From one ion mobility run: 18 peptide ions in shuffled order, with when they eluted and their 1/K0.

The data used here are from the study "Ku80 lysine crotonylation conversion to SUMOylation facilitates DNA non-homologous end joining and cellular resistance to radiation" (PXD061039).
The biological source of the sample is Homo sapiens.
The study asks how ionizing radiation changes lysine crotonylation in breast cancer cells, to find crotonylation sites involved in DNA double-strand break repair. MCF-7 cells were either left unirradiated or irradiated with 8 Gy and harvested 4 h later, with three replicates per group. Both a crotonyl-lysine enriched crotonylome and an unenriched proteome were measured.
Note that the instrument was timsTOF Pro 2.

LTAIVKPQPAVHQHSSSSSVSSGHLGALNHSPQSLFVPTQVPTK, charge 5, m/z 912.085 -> 1/K0 1.094, RT 36.9 min
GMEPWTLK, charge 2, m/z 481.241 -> 1/K0 0.817, RT 33.0 min
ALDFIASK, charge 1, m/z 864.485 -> 1/K0 1.213, RT 27.2 min
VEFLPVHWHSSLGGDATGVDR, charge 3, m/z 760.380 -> 1/K0 0.942, RT 48.2 min
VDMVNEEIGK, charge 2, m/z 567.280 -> 1/K0 0.900, RT 20.2 min
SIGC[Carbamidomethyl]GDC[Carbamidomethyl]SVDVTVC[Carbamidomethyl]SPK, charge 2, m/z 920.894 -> 1/K0 1.168, RT 28.2 min
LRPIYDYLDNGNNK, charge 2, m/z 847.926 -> 1/K0 1.097, RT 36.6 min
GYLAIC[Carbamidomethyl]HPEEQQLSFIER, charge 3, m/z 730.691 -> 1/K0 0.906, RT 50.0 min
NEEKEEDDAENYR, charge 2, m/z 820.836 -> 1/K0 1.058, RT 5.8 min
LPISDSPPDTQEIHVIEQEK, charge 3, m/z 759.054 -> 1/K0 0.929, RT 42.9 min
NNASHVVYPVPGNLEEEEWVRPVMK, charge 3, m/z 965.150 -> 1/K0 1.055, RT 53.5 min
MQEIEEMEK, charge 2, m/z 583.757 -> 1/K0 0.912, RT 15.1 min
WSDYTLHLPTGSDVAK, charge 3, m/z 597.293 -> 1/K0 0.854, RT 43.5 min
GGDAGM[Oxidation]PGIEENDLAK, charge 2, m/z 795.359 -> 1/K0 1.043, RT 25.9 min
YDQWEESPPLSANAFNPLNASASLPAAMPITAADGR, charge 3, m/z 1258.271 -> 1/K0 1.149, RT 82.1 min
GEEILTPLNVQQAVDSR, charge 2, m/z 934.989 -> 1/K0 1.141, RT 55.3 min
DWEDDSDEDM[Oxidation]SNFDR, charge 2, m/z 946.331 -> 1/K0 1.092, RT 27.5 min
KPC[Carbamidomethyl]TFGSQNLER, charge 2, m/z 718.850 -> 1/K0 0.982, RT 8.2 min